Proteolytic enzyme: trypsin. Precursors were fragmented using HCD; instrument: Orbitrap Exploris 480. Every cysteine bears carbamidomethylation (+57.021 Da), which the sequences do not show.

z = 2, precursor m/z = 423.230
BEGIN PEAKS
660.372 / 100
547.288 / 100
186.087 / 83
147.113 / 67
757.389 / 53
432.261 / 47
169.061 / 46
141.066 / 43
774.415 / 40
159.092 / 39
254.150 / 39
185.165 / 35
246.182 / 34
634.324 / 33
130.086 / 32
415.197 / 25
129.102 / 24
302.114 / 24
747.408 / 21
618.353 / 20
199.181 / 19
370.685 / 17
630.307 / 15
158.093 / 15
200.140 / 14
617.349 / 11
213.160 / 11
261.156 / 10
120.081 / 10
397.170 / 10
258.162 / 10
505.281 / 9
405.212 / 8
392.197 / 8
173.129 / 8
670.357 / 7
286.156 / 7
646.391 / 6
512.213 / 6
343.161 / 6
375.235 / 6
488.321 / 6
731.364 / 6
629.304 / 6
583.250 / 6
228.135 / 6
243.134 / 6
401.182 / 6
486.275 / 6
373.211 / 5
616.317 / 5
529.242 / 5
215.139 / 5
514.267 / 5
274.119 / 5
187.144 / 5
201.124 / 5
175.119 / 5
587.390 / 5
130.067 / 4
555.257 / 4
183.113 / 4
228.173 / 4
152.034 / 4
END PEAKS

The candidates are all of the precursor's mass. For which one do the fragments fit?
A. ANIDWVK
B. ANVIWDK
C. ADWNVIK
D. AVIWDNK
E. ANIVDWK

ANIDWVK, option A. The b and y ions that match come to 7 for A, 4 for B, 2 for C, 3 for D and 5 for E.

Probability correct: 0.99
Ions assigned: 660.37 -> y_5 | 547.29 -> y_4 | 186.09 -> b_2 | 147.11 -> y_1 | 757.39 -> y_6-NH3 | 432.26 -> y_3 | 169.06 -> b_2-NH3 | 774.42 -> y_6 | 159.09 -> immonium W | 246.18 -> y_2 | 130.09 -> y_1-NH3 | 415.20 -> internal IDW | 129.10 -> y_1-H2O | 302.11 -> internal DW | 158.09 -> a_2 | 200.14 -> internal NI-CO | 397.17 -> b_4-NH3 | 258.16 -> internal WV-CO | 286.16 -> internal WV | 343.16 -> internal NID | 583.25 -> b_5-NH3 | 228.14 -> internal NI | 401.18 -> internal DWV | 529.24 -> internal NIDW | 514.27 -> internal IDWV | 274.12 -> internal DW-CO | 228.17 -> y_2-H2O